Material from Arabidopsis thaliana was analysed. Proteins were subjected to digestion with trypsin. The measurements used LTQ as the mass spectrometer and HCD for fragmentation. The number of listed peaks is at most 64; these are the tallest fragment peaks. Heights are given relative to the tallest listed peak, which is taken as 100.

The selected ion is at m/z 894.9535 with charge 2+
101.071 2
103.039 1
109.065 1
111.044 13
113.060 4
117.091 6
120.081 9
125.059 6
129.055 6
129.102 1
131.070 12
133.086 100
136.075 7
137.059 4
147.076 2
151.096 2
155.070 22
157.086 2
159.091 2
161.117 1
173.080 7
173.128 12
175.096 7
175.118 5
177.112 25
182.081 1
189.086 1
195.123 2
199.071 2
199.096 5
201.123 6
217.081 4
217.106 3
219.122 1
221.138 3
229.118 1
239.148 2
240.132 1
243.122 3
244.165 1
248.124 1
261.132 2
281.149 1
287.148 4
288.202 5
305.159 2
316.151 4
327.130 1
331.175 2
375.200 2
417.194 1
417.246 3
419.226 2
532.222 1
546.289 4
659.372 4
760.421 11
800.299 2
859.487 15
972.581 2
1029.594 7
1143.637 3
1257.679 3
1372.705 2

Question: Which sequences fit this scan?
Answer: SLDTDNNGIVTLEELR
Confidence: near certain

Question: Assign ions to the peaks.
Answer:
175.118 → y1
288.202 → y2
417.246 → y3
546.289 → y4
659.372 → y5
760.421 → y6
859.487 → y7
1029.594 → y9
1143.637 → y10
1257.679 → y11
1372.705 → y12
201.123 → b2
316.151 → b3
417.194 → b4
532.222 → b5
800.299 → b8-NH3
173.128 → a2

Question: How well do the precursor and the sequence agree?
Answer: The deviation from the calculated m/z of 894.9523 is +1.3 ppm.

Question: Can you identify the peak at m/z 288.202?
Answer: That peak, m/z 288.202, is y2: the last 2 residues (LR), charge 1+.

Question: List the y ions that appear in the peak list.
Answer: y1, y2, y3, y4, y5, y6, y7, y9, y10, y11 and y12.